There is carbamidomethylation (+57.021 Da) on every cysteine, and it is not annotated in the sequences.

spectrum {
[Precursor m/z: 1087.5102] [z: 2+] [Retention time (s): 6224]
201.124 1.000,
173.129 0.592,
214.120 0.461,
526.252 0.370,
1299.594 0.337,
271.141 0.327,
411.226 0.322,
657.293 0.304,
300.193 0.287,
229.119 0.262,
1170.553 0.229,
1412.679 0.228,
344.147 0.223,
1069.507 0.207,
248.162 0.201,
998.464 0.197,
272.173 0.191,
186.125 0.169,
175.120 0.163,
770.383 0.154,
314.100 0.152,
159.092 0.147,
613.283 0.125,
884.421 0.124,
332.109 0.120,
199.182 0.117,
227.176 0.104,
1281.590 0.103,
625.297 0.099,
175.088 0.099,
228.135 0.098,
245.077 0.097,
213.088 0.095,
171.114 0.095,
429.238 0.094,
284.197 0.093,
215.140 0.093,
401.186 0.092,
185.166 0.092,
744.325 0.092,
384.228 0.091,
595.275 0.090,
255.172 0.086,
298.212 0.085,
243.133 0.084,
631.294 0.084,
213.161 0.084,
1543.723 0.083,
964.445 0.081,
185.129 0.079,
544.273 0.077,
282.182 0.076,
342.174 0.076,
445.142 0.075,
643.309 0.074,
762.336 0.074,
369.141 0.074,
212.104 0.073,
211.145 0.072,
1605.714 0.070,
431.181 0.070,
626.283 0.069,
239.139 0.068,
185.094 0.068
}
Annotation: y2 248.162 | y3 411.226 | y4 526.252 | y5 657.293 | y6 770.383 | y7 884.421 | y8 998.464 | y9 1069.507 | y10 1170.553 | y11 1299.594 | y12 1412.679 | y13 1543.723 | b2 201.124 | b3 300.193 | b4 429.238 | b6 631.294 | b7 762.336 | y11-H2O 1281.590 | b3-H2O 282.182 | b6-H2O 613.283 | b7-H2O 744.325 | a2 173.129 | int(LV-CO) 185.166 | int(LV) 213.161 | int(IE-CO) 215.140 | int(NL) 228.135 | int(VE) 229.119 | int(IE) 243.133 | int(ED) 245.077 | int(EDS-H2O) 314.100 | int(EDS) 332.109 | int(VED) 344.147 | int(VEDS) 431.181
Proposed sequence: SLVEDSMIETANNLMDYTK, confident
PTMs: none
Monoisotopic mass: 2172.9919 Da
Error: +6.4 ppm
Explained intensity: 65%
Bond coverage: 15 of 18
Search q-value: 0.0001
Protein: Phosphoglycerate kinase (Pgk, Q1PZ80)
Precursor neutral mass: 2173.006 Da
Residues whose order the peaks leave open: S1-L2, D5-S6, T18-K19

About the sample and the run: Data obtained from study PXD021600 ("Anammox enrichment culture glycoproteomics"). Species in the dataset: Candidatus Kuenenia stuttgartensis and Candidatus Brocadia sapporoensis. Experimental condition: material: enrichment culture biomass. The enzyme used for digestion was trypsin. The mass spectrometer used was Q Exactive, with HCD as the fragmentation method.